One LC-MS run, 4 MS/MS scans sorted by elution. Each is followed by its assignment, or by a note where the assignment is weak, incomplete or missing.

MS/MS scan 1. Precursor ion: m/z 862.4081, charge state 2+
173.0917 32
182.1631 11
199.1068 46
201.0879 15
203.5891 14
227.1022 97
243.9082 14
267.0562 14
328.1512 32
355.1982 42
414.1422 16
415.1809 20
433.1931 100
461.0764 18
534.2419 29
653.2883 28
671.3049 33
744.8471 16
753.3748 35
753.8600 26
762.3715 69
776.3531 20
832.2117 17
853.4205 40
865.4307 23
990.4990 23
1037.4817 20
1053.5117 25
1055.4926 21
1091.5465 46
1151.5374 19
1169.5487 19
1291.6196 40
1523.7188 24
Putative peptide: AEPEKNGEVVHTPETS
Est. probability: 0.90
Fragment annotation: 433.1931 is y_4+ | 534.2419 is y_5+ | 671.3049 is y_6+ | 1055.4926 is y_10+ | 1169.5487 is y_11+ | 1523.7188 is y_14+ | 762.3715 is y_14++ | 201.0879 is b_2+ | 1053.5117 is b_10+ | 1291.6196 is b_12+ | 415.1809 is y_4-H2O+ | 653.2883 is y_6-H2O+ | 1037.4817 is y_10-H2O+ | 1151.5374 is y_11-H2O+ | 753.3748 is y_14-H2O++ | 753.8600 is y_14-NH3++ | 173.0917 is a_2+ | 853.4205 is parent-H2O++ | 199.1068 is internal TP | 227.1022 is internal EP | 328.1512 is internal TPE | 355.1982 is internal PEK

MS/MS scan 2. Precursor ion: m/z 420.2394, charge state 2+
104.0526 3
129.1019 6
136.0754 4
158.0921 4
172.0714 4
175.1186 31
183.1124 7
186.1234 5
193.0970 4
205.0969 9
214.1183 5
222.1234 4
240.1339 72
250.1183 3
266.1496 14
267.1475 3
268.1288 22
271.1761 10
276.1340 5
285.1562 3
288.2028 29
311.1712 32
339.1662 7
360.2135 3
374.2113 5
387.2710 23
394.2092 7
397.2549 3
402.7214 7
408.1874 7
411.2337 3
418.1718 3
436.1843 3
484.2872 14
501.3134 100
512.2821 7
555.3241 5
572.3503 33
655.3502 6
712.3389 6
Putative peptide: GN[-17.0265]LANVIR
Est. probability: 0.45
Fragment annotation: 175.1186 is y_1+ | 288.2028 is y_2+ | 387.2710 is y_3+ | 501.3134 is y_4+ | 572.3503 is y_5+ | 268.1288 is b_3+ | 339.1662 is b_4+ | 158.0921 is y_1-NH3+ | 271.1761 is y_2-NH3+ | 484.2872 is y_4-NH3+ | 555.3241 is y_5-NH3+ | 250.1183 is b_3-H2O+ | 436.1843 is b_5-NH3+ | 240.1339 is a_3+ | 311.1712 is a_4+ | 411.2337 is parent-H2O++ | 186.1234 is internal NV-CO | 214.1183 is internal NV | 285.1562 is internal ANV

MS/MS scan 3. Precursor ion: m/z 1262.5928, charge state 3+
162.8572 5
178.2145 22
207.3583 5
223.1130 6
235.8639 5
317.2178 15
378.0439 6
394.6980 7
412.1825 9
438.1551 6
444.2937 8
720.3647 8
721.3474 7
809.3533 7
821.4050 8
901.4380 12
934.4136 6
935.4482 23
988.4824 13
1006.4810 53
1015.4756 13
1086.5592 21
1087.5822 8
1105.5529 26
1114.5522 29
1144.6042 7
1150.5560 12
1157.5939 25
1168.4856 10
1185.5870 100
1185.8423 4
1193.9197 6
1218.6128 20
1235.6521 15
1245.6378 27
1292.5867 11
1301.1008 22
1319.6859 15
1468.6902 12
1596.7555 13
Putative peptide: STRPGSSDINVAPGEQGPDQEETNTLVANTSNSN[+0.9840]GLK
Est. probability: 0.85
Other candidates: STRPGSSDINVAPGEQGPDQEETNTLVANTSN[+0.9840]SNGLK [0.05]
Too few site-determining ions to place the modification firmly.
Fragment annotation for the first candidate: 317.2178 is y_3+ | 720.3647 is y_7+ | 821.4050 is y_8+ | 935.4482 is y_9+ | 1006.4810 is y_10+ | 1105.5529 is y_11+ | 1218.6128 is y_12+ | 1319.6859 is y_13+ | 1301.1008 is y_25++ | 901.4380 is b_9+ | 1015.4756 is b_10+ | 1114.5522 is b_11+ | 1185.5870 is b_12+ | 1468.6902 is b_15+ | 1596.7555 is b_16+ | 988.4824 is y_10-H2O+ | 1150.5560 is y_22-H2O++ | 1292.5867 is y_25-NH3++ | 1086.5592 is a_11+ | 1157.5939 is a_12+ | 412.1825 is internal PGEQ

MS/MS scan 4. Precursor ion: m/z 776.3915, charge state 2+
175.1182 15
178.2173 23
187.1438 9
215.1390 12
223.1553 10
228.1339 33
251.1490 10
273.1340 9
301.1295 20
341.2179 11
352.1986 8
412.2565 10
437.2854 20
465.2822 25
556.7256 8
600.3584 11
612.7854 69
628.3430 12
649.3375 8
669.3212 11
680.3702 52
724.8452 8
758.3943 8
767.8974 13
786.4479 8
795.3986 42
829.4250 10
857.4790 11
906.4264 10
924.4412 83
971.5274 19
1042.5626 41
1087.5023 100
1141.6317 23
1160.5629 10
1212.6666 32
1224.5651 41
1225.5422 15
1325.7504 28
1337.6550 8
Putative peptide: LTIHYEN[+0.9840]GFTISR
Est. probability: 0.99
Fragment annotation: 175.1182 is y_1+ | 680.3702 is y_6+ | 795.3986 is y_7+ | 924.4412 is y_8+ | 1087.5023 is y_9+ | 1224.5651 is y_10+ | 612.7854 is y_10++ | 1337.6550 is y_11+ | 669.3212 is y_11++ | 215.1390 is b_2+ | 465.2822 is b_4+ | 628.3430 is b_5+ | 906.4264 is y_8-H2O+ | 187.1438 is a_2+ | 437.2854 is a_4+ | 223.1553 is internal IH-CO | 251.1490 is internal IH | 273.1340 is internal HY-CO | 301.1295 is internal HY | 352.1986 is internal TIH

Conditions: Sample source (organism): Homo sapiens. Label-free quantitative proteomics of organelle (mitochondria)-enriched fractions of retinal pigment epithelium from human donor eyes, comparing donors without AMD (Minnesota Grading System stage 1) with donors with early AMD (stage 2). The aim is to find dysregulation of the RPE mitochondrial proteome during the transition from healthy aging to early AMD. Experimental condition: material: retinal pigment epithelium, organelle-enriched fraction; clinical group: early AMD (Minnesota Grading System stage 2). For digestion, trypsin was used. The data come from Orbitrap Fusion Lumos.